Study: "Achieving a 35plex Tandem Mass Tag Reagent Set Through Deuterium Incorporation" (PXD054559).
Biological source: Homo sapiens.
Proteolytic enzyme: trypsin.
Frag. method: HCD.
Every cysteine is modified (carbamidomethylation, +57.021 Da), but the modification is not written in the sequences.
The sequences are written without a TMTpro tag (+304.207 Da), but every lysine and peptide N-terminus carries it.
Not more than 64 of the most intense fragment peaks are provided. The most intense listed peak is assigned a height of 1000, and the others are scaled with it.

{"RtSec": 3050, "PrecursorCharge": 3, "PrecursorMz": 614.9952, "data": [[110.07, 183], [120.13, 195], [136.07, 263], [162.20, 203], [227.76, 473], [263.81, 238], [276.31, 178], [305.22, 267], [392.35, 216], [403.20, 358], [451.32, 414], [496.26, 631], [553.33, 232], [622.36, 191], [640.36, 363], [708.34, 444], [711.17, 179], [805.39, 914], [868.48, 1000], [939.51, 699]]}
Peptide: TFSLDAVPPDHSPR
ID confidence: 99%
Could also be: none
Calculated mass: 1841.9597 Da; Error: +2.2 ppm; Share of listed intensity explained: 69%
Fragment ions:
| m/z | ion |
|---|---|
| 496.26 | y4+ |
| 708.34 | y6+ |
| 805.39 | y7+ |
| 403.20 | y7++ |
| 553.33 | b2+ |
| 640.36 | b3+ |
| 868.48 | b5+ |
| 939.51 | b6+ |
| 622.36 | b3-H2O+ |
| 110.07 | imm(H) |
| 305.22 | tag ion |